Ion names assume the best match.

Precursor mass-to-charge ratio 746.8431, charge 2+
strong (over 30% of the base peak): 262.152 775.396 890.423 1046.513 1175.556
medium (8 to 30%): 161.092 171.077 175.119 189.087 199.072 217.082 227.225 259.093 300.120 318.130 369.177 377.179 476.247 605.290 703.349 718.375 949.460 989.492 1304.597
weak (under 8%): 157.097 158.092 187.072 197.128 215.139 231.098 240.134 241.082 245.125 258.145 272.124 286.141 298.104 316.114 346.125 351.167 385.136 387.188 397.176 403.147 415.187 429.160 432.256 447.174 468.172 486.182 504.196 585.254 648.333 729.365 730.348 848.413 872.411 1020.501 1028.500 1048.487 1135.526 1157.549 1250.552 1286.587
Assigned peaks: 175.119 [y1], 262.152 [y2], 377.179 [y3], 476.247 [y4], 605.290 [y5], 718.375 [y6], 775.396 [y7], 890.423 [y8], 989.492 [y9], 1046.513 [y10], 1175.556 [y11], 1304.597 [y12], 189.087 [b2], 318.130 [b3], 447.174 [b4], 504.196 [b5], 158.092 [y1-17], 245.125 [y2-17], 872.411 [y8-18], 1028.500 [y10-18], 1157.549 [y11-18], 1286.587 [y12-18], 171.077 [b2-18], 300.120 [b3-18], 429.160 [b4-18], 486.182 [b5-18], 585.254 [b6-18], 161.092 [a2], 157.097 [GV internal], 187.072 [EG internal], 199.072 [SE-18 internal], 217.082 [SE internal], 231.098 [EE-28 internal], 241.082 [EE-18 internal], 259.093 [EE internal], 272.124 [GVD internal], 286.141 [EGV internal], 298.104 [EEG-18 internal], 316.114 [EEG internal], 346.125 [SEE internal], 403.147 [SEEG internal]
Candidates, best first:
  TSEEGVDGLEVDSR	very strong, 99%
Mods: none | Monoisotopic mass: 1491.6689 Da | Explained intensity: 85% | Backbone bonds with an ion: 12 of 13 | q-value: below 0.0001 | Organism: Danio rerio

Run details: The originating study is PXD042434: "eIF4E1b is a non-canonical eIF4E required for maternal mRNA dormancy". Sample organism: Danio rerio. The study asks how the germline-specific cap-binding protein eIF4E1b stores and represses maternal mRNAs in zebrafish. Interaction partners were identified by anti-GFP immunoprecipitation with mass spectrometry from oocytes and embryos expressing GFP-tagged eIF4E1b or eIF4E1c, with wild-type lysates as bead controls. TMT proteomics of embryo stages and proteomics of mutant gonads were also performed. The protease used was trypsin. Peptides were fragmented with HCD.